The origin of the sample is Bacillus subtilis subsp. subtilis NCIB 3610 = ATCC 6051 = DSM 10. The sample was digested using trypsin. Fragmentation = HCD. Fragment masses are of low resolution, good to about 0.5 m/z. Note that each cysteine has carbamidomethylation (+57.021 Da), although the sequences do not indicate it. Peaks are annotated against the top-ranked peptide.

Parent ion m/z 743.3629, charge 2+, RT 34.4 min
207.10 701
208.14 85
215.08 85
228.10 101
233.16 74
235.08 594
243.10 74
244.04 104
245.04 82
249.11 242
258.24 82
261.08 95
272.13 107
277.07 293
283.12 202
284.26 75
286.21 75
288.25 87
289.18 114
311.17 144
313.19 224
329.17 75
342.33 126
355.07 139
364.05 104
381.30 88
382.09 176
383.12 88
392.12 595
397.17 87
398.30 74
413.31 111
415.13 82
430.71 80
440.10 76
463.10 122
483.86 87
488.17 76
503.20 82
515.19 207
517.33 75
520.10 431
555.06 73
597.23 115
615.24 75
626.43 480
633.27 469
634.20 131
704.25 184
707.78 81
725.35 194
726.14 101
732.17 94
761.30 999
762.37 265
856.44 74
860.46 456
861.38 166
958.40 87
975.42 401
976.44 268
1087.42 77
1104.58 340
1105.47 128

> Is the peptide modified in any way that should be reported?
No.

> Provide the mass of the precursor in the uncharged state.
By the relation M = (m/z − 1.00728) × 2, M is 1484.711 Da.

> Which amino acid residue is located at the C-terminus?
It is lysine (K).

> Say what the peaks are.
m/z 463.10: y3 +CRK
m/z 520.10: y4 +G
m/z 633.27: y5 +L
m/z 704.25: y6 +A
m/z 761.30: y7 +G
m/z 381.30: y7 2+
m/z 860.46: y8 +V
m/z 430.71: y8 2+
m/z 975.42: y9 +D
m/z 488.17: y9 2+
m/z 1104.58: y10 +E
m/z 626.43: y11 2+ +F
m/z 707.78: y12 2+ +Y
m/z 235.08: b2 +AY
m/z 382.09: b3 +F
m/z 725.35: b6 +EDV
m/z 286.21: y2-NH3
m/z 503.20: y4-NH3
m/z 615.24: y5-H2O
m/z 958.40: y9-NH3
m/z 1087.42: y10-NH3
m/z 364.05: b3-H2O
m/z 207.10: a2
m/z 634.20: y5 13C
m/z 762.37: y7 13C
m/z 861.38: y8 13C
m/z 976.44: y9 13C
m/z 1105.47: y10 13C

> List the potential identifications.
AYFEDVGALGCRK
Probability: 99%

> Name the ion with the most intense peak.
For m/z 761.30, the assignment is y7: the last 7 residues (GALGCRK), charge 1+.

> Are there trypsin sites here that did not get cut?
Missed cleavage count: 1; located after R12.

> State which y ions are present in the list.
y3, y4, y5, y6, y7, y8, y9, y10, y11 and y12.